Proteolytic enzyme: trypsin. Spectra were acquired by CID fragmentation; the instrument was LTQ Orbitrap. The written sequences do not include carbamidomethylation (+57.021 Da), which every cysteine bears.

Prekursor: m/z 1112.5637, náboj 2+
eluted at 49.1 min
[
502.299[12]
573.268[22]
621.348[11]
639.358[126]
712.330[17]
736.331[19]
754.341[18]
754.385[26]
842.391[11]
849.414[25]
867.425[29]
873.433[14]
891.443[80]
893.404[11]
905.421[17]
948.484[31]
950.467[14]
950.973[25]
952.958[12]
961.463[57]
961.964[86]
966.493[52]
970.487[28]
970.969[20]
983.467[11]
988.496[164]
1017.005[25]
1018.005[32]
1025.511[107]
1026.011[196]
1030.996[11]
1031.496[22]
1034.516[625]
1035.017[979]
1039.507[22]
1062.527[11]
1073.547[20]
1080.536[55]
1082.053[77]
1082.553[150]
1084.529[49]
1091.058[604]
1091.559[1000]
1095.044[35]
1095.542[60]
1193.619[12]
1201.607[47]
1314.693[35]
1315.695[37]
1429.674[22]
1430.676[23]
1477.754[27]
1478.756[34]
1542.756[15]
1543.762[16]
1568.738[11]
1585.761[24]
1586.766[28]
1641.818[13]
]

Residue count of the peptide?
The peptide has 19 residues.

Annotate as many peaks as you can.
y4	502.299
y5 +H	639.358
y6 +D	754.385
y7 +H	891.443
y8 +P	988.496
y10 +VN	1201.607
y11 +L	1314.693
y12 +Y	1477.754
y16^2+	950.467
y18^2+ +PA	1034.516
b14	1585.761
b18^2+	1039.507
y7-H2O	873.433
y8-H2O	970.487
y9-H2O	1084.529
y18-H2O^2+	1025.511
y18-NH3^2+	1026.011
b14-NH3	1568.738
b18-NH3^2+	1030.996
y16^2+ M+1	950.973
b18-NH3^2+ M+1	1031.496
y18^2+ M+1	1035.017
y11 M+1	1315.695
y12 M+1	1478.756
b14 M+1	1586.766

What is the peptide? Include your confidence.
[+43.0058]-IPAGTTYYLVNPHDHQNLK
Posterior probability: 0.90

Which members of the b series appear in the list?
b14 and b18.

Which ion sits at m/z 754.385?
m/z 754.385 is y6: the last 6 residues (DHQNLK), charge 1+.

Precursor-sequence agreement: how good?
Calculated m/z: 1112.5609; error: +2.5 ppm.

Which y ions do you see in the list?
y4, y5, y6, y7, y8, y10, y11, y12, y16 and y18.